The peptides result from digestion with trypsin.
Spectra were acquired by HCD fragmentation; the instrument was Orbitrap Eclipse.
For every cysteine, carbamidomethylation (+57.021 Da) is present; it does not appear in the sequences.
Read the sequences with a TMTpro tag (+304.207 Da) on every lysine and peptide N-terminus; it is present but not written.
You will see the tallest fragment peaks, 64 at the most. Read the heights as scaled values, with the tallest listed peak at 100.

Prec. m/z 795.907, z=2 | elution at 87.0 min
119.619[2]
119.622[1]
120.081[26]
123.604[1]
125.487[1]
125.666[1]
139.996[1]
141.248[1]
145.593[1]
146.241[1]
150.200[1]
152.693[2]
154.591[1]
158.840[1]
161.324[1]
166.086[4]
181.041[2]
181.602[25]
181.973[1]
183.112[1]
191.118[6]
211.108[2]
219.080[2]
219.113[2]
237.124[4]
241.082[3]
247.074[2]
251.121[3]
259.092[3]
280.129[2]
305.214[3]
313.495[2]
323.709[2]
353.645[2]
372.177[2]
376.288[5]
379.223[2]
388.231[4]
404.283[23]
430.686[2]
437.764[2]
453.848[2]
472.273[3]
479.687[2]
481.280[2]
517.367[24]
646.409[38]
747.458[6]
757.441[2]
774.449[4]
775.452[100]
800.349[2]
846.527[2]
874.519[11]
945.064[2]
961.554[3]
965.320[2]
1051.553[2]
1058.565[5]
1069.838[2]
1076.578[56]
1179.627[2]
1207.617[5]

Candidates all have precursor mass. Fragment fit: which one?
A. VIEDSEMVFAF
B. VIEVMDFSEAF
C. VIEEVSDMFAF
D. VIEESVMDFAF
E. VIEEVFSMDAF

Final answer: C, VIEEVSDMFAF. Match counts for b and y ions: 6 for A, 5 for B, 10 for C, 8 for D and 7 for E.

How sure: very high
Peak identities:
* 775.452 = b4
* 1076.578 = b7
* 646.409 = b3
* 120.081 = imm(F)
* 517.367 = b2
* 404.283 = b1
* 874.519 = b5
* 747.458 = a4
* 1058.565 = b7-H2O
* 376.288 = a1
* 1207.617 = b8
* 166.086 = y1
* 237.124 = y2
* 305.214 = whole tag
* 259.092 = int(EE)
* 241.082 = int(EE-H2O)
* 961.554 = b6
* 846.527 = a5
* 247.074 = int(DM)
* 757.441 = b4-H2O
* 1179.627 = a8
* 219.113 = y2-H2O
* 372.177 = int(IEE)
* 219.080 = int(DM-CO)